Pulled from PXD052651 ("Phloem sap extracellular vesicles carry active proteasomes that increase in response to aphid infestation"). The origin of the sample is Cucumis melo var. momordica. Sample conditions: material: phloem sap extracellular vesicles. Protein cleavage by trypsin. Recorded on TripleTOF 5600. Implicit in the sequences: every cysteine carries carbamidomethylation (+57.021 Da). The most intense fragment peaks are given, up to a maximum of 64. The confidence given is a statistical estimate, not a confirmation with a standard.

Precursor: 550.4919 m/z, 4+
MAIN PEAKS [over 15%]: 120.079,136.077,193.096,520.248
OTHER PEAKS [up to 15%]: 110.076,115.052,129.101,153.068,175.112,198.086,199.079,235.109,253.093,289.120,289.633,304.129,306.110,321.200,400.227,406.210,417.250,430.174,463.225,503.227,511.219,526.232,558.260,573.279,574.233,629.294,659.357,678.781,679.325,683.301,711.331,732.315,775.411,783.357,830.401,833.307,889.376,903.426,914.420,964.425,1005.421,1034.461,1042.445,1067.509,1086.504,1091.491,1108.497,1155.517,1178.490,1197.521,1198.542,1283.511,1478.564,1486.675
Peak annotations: 115.052 is int(GG), 120.079 is F immonium, 136.077 is Y immonium, 235.109 is b2, 304.129 is b3-H2O, 406.210 is y4, 463.225 is y5, 503.227 is y6-NH3, 520.248 is y6, 683.301 is y7, 964.425 is b12, 1198.542 is b14
ID: FSSSGGGGGGGRFSSSSGYGGGSSR
Posterior probability: 90%
Calculated mass: 2197.9373 Da
Bond coverage: 7 of 24
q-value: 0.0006
Organism: Homo sapiens